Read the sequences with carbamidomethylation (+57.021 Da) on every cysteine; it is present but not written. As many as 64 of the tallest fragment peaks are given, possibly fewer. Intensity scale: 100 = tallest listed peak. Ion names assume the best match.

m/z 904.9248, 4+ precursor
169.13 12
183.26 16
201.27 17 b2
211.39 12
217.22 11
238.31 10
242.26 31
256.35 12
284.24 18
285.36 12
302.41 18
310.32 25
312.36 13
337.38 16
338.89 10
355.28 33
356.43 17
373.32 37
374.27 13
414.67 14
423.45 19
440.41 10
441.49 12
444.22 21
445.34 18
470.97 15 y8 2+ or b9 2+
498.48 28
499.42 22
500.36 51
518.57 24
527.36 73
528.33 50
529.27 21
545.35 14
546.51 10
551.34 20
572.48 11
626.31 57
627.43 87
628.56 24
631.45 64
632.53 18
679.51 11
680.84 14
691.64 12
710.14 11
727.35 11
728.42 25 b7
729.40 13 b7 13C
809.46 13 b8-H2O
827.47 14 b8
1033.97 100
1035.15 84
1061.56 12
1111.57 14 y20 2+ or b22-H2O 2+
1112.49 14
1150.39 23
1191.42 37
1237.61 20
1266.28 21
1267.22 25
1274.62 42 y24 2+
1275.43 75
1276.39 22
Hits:
* EATDTPIVIQPASATETTQLTADSHPSYHTDGFN via the M+1 peak [0.85]
* something unlisted [0.15]
Chemical formula: C155H235N41O59
Monoisotopic mass: 3614.6649 Da
Intensity explained: 9%
Bond coverage: 4 of 33
Source protein: DnaJ homolog subfamily C member 5 (Dnajc5, P60904)
Precursor neutral mass: 3615.670 Da (M+1 peak)
Order not fixed by the main ion series: E1-A2, T3-I7, I9-Q10, P11-N34

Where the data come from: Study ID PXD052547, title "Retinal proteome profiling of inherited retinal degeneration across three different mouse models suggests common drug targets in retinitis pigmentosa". Taxon: Mus musculus. The study profiles the retinal proteome of three inherited retinal degeneration mouse models (rd10, RhoP23H/WT and Rpe65 knockout) against age- and sex-matched wild-type mice to find shared disease pathways and drug targets in retinitis pigmentosa. Cohorts were raised at two institutions and measured in three facilities with data-dependent or data-independent acquisition. The runs here are P23H heterozygous retinas from one data-dependent acquisition cohort. The sample: material: retina; genotype: RhoP23H/WT heterozygous; health: retinitis pigmentosa model (autosomal dominant). Proteins were proteolysed with trypsin. For these measurements the instrument was Orbitrap Fusion Lumos and fragmentation was done by HCD. Fragment masses are of low resolution, good to about 0.5 m/z.